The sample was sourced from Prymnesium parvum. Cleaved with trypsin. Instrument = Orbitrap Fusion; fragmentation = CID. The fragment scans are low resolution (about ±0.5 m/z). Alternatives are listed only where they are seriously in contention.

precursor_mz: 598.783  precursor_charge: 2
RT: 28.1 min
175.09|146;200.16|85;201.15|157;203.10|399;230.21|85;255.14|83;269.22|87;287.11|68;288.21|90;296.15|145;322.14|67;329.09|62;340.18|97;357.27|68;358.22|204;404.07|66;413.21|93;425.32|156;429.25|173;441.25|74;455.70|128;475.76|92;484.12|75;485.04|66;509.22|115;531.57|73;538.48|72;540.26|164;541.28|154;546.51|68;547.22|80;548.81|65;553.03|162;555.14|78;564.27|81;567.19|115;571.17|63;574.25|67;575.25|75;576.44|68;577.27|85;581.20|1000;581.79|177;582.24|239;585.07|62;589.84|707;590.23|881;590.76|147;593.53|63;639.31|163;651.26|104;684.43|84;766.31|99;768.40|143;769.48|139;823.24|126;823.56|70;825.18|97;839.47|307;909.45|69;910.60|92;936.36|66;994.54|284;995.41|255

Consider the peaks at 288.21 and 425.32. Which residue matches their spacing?
Observed difference: 137.11. Matching residue: histidine (H). Residue mass: 137.06.

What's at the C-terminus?
Arginine (R)

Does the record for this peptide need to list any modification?
No, there is none to report.

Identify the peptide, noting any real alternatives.
DNQAEVDHLR
Probability correct: 0.99
Close rivals: none

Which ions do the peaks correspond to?
175.09	y(1)
288.21	y(2)
425.32	y(3)
540.26	y(4)
768.40	y(6)
839.47	y(7)
230.21	b(2)
358.22	b(3)
429.25	b(4)
909.45	b(8)
340.18	b(3)-H2O
639.31	y(5) or b(6)-H2O
590.23	p-H2O 2+

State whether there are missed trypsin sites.
There are none.

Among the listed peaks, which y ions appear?
y1, y2, y3, y4, y6 and y7.

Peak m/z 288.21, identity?
For m/z 288.21, the assignment is y(2): the last 2 residues (LR), charge 1+.